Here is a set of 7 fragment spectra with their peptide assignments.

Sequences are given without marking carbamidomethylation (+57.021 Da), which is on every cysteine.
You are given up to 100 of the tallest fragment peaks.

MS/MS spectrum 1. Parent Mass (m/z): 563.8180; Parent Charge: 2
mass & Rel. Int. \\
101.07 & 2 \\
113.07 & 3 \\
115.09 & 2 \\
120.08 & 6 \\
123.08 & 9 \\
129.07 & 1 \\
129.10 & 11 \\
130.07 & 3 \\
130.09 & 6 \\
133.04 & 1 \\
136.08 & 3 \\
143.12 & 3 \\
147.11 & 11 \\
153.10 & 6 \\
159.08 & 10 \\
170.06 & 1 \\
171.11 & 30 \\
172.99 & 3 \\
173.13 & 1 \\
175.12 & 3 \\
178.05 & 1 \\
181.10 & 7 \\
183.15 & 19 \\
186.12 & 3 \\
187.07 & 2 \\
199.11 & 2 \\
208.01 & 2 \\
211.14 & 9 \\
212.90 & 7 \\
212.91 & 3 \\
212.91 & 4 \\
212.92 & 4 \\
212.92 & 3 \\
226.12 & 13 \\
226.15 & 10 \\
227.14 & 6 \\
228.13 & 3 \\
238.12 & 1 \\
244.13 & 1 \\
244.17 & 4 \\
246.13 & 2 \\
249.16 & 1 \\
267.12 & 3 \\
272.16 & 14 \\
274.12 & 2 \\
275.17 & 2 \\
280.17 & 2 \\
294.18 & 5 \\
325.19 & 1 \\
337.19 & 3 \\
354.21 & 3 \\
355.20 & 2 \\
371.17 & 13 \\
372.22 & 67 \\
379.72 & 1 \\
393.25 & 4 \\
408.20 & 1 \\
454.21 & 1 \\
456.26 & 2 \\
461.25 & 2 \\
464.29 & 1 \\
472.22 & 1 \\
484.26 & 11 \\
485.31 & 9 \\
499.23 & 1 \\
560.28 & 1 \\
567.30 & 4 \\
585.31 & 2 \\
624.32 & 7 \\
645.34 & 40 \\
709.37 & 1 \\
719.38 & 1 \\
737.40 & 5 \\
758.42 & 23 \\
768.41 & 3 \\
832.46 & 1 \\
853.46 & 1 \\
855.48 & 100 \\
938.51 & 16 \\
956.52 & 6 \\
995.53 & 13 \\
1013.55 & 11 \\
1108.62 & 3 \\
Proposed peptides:
  IGTPICIPQK | 99%
Molecular formula: C50H87N13O14S | Matched intensity: 79%
Marked peaks: y1 = 147.11, y2 = 275.17, y3 = 372.22, y4 = 485.31, y5 = 645.34, y6 = 758.42, y6(2+) = 379.72, y7 = 855.48, y8 = 956.52, y9 = 1013.55, b2 = 171.11, b3 = 272.16, y1-H2O = 129.10, y1-NH3 = 130.09, y3-H2O = 354.21, y3-NH3 = 355.20, y8-H2O = 938.51, y9-H2O = 995.53, b2-H2O = 153.10, b5-H2O = 464.29, b6-H2O = 624.32, b7-H2O = 737.40, a2 = 143.12, a3 = 244.17, internal-GT = 159.08, internal-TP-H2O = 181.10, internal-PI-CO = 183.15, internal-TP = 199.11, internal-PI = 211.14, internal-PQ = 226.12, internal-IC-CO = 246.13, internal-IC = 274.12, internal-PIC = 371.17, internal-TPIC = 472.22, internal-PICI = 484.26, internal-CIPQ = 499.23, internal-PICIPQ = 709.37, imm(Q) = 101.07, imm(C(cam)) = 133.04

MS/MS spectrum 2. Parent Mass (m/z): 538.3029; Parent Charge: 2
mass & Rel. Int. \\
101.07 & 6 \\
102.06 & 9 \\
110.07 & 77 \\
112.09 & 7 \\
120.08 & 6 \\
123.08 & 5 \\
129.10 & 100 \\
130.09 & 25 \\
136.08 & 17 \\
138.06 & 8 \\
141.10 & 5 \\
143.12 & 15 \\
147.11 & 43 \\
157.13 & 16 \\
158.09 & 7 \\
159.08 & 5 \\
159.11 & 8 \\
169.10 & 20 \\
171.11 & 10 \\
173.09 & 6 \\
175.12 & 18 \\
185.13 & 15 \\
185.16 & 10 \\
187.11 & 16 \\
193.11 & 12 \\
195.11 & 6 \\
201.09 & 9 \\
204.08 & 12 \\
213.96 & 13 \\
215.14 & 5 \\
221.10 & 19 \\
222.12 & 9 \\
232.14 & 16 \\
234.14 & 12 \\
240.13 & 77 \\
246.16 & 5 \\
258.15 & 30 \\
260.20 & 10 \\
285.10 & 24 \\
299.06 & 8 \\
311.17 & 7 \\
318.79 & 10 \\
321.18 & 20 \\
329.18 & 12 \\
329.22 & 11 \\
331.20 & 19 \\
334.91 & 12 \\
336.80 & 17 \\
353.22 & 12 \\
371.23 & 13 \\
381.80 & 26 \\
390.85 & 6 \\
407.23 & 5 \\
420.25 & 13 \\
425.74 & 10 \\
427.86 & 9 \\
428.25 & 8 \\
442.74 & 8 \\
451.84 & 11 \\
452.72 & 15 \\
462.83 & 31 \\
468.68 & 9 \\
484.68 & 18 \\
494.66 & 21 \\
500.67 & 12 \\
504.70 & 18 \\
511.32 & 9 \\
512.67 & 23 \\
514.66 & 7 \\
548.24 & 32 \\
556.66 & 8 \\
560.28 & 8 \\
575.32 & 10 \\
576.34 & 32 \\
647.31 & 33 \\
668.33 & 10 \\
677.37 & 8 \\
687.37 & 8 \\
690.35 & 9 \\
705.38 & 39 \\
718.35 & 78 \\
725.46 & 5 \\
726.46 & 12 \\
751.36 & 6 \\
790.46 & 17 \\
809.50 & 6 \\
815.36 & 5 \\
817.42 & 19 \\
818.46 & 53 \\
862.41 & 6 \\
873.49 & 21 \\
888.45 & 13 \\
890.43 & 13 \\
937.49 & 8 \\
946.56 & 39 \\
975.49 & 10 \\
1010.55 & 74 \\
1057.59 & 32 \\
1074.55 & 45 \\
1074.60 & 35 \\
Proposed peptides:
  EKLEGVVSSK | 99%
Molecular formula: C46H82N12O17 | Matched intensity: 30%
Marked peaks: y1 = 147.11, y2 = 234.14, y3 = 321.18, y4 = 420.25, y6 = 576.34, y7 = 705.38, y8 = 818.46, y9 = 946.56, b2 = 258.15, b3 = 371.23, y1-H2O = 129.10, y1-NH3 = 130.09, y7-H2O = 687.37, b2-H2O = 240.13, b3-H2O = 353.22, a1 = 102.06, internal-KLEG = 428.25

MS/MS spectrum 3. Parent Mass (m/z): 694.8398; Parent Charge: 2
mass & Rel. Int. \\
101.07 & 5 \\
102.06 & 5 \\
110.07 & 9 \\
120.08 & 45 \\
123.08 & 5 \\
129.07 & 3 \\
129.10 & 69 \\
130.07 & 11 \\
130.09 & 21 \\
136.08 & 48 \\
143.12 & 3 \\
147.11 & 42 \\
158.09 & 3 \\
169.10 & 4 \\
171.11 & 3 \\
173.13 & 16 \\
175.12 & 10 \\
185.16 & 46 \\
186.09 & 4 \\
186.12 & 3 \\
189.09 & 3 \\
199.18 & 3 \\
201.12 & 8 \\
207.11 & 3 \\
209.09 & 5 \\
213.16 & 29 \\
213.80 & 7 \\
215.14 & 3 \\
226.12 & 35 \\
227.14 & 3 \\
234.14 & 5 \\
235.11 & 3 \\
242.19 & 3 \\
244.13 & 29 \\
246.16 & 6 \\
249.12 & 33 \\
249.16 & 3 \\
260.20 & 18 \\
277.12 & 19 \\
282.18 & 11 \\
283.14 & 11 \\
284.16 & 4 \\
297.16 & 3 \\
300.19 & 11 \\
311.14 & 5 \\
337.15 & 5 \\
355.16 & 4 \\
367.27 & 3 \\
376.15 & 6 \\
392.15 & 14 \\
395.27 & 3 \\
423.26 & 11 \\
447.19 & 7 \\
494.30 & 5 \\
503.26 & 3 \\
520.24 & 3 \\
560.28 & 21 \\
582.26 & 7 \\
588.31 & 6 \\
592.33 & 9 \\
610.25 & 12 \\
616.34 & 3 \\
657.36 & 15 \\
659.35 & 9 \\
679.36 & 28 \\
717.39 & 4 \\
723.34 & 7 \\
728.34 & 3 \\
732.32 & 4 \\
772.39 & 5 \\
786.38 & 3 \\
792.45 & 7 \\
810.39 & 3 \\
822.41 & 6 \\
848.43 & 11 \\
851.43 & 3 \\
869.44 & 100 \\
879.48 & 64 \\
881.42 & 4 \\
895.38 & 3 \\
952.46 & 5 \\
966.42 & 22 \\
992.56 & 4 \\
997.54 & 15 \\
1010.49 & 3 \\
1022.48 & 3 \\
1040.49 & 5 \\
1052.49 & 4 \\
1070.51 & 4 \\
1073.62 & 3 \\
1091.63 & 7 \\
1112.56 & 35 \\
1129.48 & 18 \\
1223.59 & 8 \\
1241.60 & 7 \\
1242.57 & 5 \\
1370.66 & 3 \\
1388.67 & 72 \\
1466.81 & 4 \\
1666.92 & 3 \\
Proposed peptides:
  FEDKPDYAYLK | 99%
Molecular formula: C66H93N13O20 | Matched intensity: 57%
Marked peaks: y1 = 147.11, y2 = 260.20, y3 = 423.26, y4 = 494.30, y5 = 657.36, y6 = 772.39, y7 = 869.44, y8 = 997.54, y9 = 1112.56, y10 = 1241.60, b2 = 277.12, b3 = 392.15, b4 = 520.24, b6 = 732.32, b7 = 895.38, b8 = 966.42, b9 = 1129.48, b10 = 1242.57, y1-H2O = 129.10, y1-NH3 = 130.09, y2-H2O = 242.19, y7-H2O = 851.43, y10-H2O = 1223.59, a2 = 249.12, prec = 1388.67, internal-YA-CO = 207.11, internal-YA = 235.11, internal-DK = 244.13, internal-PDY = 376.15, internal-PDYA = 447.19, internal-PDYAY = 610.25, internal-PDYAYL = 723.34, imm(E) = 102.06, imm(F) = 120.08, imm(Y) = 136.08

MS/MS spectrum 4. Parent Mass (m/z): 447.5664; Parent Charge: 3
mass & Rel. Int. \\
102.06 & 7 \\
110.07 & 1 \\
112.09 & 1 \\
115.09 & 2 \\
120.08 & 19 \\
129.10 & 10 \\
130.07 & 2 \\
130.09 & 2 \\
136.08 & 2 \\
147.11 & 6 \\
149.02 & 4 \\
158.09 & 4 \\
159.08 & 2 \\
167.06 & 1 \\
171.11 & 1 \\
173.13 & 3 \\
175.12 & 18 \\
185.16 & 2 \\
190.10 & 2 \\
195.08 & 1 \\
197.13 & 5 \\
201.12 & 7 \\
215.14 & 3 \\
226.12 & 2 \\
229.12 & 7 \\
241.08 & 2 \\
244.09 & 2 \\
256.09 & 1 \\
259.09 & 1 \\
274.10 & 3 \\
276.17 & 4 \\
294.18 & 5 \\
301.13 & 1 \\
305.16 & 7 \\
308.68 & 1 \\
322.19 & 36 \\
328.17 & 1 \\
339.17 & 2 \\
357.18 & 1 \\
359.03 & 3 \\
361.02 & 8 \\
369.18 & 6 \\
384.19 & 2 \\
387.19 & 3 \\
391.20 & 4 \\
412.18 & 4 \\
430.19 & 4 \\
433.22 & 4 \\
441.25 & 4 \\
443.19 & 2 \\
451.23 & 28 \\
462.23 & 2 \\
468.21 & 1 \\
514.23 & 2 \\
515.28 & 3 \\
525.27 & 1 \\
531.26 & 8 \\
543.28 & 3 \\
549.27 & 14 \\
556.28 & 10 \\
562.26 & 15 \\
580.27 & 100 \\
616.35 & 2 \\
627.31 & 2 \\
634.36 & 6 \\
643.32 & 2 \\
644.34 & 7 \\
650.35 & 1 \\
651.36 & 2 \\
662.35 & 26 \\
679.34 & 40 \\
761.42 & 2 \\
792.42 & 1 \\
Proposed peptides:
  FKDASIVEEFR | 99%
Molecular formula: C61H93N15O19 | Matched intensity: 76%
Marked peaks: y1 = 175.12, y2 = 322.19, y3 = 451.23, y3(2+) = 226.12, y4 = 580.27, y5 = 679.34, y6 = 792.42, b2 = 276.17, b3 = 391.20, b4 = 462.23, b5 = 549.27, b6 = 662.35, b7 = 761.42, y1-NH3 = 158.09, y2-NH3 = 305.16, y3-H2O = 433.22, y4-H2O = 562.26, b5-H2O = 531.26, b6-H2O = 644.34, a6 = 634.36, internal-AS = 159.08, internal-SI-CO = 173.13, internal-SI = 201.12, internal-VE = 229.12, internal-EE-H2O = 241.08, internal-DAS-H2O = 256.09, internal-EE = 259.09, internal-DAS = 274.10, internal-DASI = 387.19, imm(E) = 102.06, imm(R-NH3) = 112.09, imm(F) = 120.08

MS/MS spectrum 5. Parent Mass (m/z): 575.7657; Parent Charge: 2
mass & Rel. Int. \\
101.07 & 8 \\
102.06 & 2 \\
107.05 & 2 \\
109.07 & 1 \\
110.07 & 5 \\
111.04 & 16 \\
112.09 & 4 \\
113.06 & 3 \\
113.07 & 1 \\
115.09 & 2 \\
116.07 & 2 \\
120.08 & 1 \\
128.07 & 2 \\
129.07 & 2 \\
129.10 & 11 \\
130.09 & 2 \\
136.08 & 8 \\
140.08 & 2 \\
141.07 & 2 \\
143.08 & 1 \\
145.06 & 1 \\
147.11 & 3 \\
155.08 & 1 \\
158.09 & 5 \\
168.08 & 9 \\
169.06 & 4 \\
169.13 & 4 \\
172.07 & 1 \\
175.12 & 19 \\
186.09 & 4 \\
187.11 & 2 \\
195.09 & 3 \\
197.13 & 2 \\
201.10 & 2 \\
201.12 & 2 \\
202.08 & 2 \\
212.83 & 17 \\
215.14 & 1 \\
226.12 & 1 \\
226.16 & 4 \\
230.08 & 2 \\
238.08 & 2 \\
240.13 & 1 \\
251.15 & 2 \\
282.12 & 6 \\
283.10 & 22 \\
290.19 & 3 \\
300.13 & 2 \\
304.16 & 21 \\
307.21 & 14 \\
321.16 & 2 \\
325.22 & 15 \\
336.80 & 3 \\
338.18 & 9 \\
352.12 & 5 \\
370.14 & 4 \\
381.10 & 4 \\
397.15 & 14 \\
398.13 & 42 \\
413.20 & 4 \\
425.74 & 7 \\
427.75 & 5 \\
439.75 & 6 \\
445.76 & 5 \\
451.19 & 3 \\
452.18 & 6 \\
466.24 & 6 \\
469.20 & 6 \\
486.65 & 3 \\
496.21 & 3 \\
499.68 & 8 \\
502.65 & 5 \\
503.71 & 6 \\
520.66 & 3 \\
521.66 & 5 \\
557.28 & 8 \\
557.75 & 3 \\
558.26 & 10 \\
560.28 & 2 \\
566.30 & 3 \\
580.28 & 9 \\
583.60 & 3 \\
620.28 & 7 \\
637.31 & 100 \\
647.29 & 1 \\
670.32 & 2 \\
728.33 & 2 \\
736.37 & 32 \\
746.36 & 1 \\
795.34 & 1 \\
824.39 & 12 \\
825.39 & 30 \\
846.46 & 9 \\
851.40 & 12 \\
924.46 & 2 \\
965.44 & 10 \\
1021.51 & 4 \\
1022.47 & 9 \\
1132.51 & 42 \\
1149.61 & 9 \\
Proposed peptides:
  QGNDVGNQYR | 99%
Molecular formula: C46H71N17O18 | Matched intensity: 47%
Marked peaks: y1 = 175.12, y2 = 338.18, y3 = 466.24, y4 = 580.28, y5 = 637.31, y6 = 736.37, y7 = 851.40, y8 = 965.44, y9 = 1022.47, b2 = 186.09, b3 = 300.13, y2-NH3 = 321.16, y5-NH3 = 620.28, b2-H2O = 168.08, b2-NH3 = 169.06, b3-H2O = 282.12, b3-NH3 = 283.10, b4-H2O = 397.15, b4-NH3 = 398.13, b5-H2O = 496.21, b8-H2O = 795.34, a1 = 101.07, a2 = 158.09, internal-GN = 172.07, internal-ND-CO = 202.08, internal-ND = 230.08, imm(R-NH3) = 112.09, imm(Y) = 136.08

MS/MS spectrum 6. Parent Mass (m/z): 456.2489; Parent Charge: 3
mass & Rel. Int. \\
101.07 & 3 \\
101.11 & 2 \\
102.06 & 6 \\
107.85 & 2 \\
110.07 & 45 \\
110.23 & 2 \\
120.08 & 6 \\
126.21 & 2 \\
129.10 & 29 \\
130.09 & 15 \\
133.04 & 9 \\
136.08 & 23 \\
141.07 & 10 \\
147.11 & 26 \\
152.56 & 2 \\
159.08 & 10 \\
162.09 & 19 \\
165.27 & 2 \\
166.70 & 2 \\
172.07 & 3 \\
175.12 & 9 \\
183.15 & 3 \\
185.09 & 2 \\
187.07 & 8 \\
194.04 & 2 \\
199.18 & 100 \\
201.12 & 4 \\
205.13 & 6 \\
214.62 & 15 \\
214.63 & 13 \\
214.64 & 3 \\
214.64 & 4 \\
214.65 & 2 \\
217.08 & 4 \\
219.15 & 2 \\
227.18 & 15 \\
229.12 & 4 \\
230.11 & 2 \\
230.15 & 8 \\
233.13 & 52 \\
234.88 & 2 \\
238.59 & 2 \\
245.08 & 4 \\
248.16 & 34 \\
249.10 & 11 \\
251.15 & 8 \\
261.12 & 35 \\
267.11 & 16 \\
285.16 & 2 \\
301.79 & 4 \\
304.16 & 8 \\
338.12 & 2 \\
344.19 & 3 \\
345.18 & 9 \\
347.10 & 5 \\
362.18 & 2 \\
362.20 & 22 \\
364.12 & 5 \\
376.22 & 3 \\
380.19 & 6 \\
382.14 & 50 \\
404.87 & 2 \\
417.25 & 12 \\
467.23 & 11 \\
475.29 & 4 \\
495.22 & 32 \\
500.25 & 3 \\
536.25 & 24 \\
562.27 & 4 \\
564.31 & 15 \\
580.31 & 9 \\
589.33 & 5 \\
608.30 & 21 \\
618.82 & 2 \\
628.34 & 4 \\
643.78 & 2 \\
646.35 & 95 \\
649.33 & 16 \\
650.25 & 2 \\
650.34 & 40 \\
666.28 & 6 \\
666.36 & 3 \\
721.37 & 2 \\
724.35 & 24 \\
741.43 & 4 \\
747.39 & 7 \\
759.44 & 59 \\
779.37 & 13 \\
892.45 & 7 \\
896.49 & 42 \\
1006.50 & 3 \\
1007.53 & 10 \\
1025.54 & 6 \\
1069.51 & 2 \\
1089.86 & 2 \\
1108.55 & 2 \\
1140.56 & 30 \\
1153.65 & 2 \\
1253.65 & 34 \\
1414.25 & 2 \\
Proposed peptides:
  IIDEHLGNINTK | 99%
Molecular formula: C59H99N17O20 | Matched intensity: 63%
Marked peaks: y1 = 147.11, y2 = 248.16, y3 = 362.20, y4 = 475.29, y5 = 589.33, y6 = 646.35, y7 = 759.44, y8 = 896.49, y9 = 1025.54, y10 = 1140.56, y11 = 1253.65, b2 = 227.18, b5 = 608.30, b8 = 892.45, y1-H2O = 129.10, y1-NH3 = 130.09, y2-H2O = 230.15, y3-H2O = 344.19, y3-NH3 = 345.18, y6-H2O = 628.34, y7-H2O = 741.43, y9-H2O = 1007.53, y10-NH3(2+) = 562.27, y11-NH3(2+) = 618.82, a2 = 199.18, a5 = 580.31, internal-GN = 172.07, internal-ID-CO = 201.12, internal-DE-CO = 217.08, internal-ID = 229.12, internal-DE = 245.08, internal-EH-H2O = 249.10, internal-HL = 251.15, internal-EH = 267.11, internal-LGN = 285.16, internal-EHL-H2O = 362.18, internal-DEH-H2O = 364.12, internal-EHL = 380.19, internal-DEH = 382.14, internal-IDEH = 495.22, imm(K) = 101.11, imm(E) = 102.06, imm(H) = 110.07

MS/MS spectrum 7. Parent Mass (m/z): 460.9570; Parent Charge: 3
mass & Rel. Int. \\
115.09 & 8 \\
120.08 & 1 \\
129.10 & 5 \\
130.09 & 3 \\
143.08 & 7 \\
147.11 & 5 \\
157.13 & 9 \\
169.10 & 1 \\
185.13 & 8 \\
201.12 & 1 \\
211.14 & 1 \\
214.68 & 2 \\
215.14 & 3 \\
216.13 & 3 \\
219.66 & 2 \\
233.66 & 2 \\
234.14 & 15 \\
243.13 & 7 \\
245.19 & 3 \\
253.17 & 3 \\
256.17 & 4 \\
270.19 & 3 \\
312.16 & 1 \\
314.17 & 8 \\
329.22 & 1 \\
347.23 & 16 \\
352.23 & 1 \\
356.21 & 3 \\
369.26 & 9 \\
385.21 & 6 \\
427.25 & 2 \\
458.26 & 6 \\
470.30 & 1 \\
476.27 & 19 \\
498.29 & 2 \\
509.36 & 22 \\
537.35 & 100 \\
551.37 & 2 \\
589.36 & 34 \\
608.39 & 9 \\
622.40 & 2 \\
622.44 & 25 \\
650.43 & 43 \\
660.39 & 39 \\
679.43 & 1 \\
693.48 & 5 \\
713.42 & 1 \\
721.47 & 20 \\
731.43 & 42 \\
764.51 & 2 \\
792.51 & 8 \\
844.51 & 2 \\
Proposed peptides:
  LRVPAIAALELSK | 99%
Molecular formula: C63H113N17O17 | Matched intensity: 94%
Marked peaks: y1 = 147.11, y2 = 234.14, y3 = 347.23, y4 = 476.27, y5 = 589.36, y6 = 660.39, y7 = 731.43, y8 = 844.51, b2 = 270.19, b3 = 369.26, b4(2+) = 233.66, b5 = 537.35, b6 = 650.43, b7 = 721.47, b8 = 792.51, y1-H2O = 129.10, y1-NH3 = 130.09, y2-H2O = 216.13, y3-H2O = 329.22, y4-H2O = 458.26, y7-H2O = 713.42, y10-NH3(2+) = 498.29, b2-NH3 = 253.17, b3-NH3 = 352.23, a5 = 509.36, a6 = 622.44, a7 = 693.48, a8 = 764.51, internal-AA-CO = 115.09, internal-AA = 143.08, internal-AI-CO = 157.13, internal-PA = 169.10, internal-AI = 185.13, internal-LS = 201.12, internal-LE-CO = 215.14, internal-LE = 243.13, internal-AIA = 256.17, internal-ALE = 314.17, internal-AALE = 385.21, internal-ALEL = 427.25

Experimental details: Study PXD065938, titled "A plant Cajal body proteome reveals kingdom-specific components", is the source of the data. The sample derives from Nicotiana benthamiana. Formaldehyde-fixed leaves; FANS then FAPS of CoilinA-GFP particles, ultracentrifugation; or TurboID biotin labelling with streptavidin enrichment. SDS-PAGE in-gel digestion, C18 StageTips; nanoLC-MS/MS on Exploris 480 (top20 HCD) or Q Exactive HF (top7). Proteins were proteolysed with trypsin. These are deconvoluted peaks, so an ion of higher charge, the precursor included, can appear at its 1+ m/z.